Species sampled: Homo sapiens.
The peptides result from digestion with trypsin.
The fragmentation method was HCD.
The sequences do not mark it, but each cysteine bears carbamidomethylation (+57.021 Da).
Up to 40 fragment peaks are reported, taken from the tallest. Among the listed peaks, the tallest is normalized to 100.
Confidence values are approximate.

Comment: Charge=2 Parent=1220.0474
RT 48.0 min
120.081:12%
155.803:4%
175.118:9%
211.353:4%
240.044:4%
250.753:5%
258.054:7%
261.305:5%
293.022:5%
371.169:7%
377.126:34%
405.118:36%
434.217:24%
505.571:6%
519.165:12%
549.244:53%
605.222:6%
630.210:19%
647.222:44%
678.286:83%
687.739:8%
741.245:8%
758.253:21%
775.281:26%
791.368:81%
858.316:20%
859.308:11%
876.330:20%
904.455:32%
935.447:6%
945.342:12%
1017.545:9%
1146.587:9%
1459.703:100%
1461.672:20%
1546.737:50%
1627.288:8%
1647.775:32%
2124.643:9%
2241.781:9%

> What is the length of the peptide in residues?
The peptide is 20 residues long.

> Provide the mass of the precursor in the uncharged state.
The calculation (m/z − 1.00728) × 2 returns 2438.080 Da.

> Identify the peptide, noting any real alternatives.
CNFNQQTSPSEELLLEDQMR
Conf.: 99%
Other contenders: n/a

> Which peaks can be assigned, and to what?
120.081 F immonium | 175.118 y1 | 258.054 b2-NH3 | 371.169 NQQ internal | 405.118 b3-NH3 | 434.217 y3 | 519.165 b4-NH3 | 549.244 y4 | 647.222 b5-NH3 | 678.286 y5 | 775.281 b6-NH3 | 791.368 y6 | 876.330 b7-NH3 | 904.455 y7 | 1017.545 y8 | 1146.587 y9 | 1459.703 y12 | 1546.737 y13 | 1647.775 y14

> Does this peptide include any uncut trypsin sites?
No.

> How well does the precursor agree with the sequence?
m/z (calc) = 1220.0494; error = -1.6 ppm.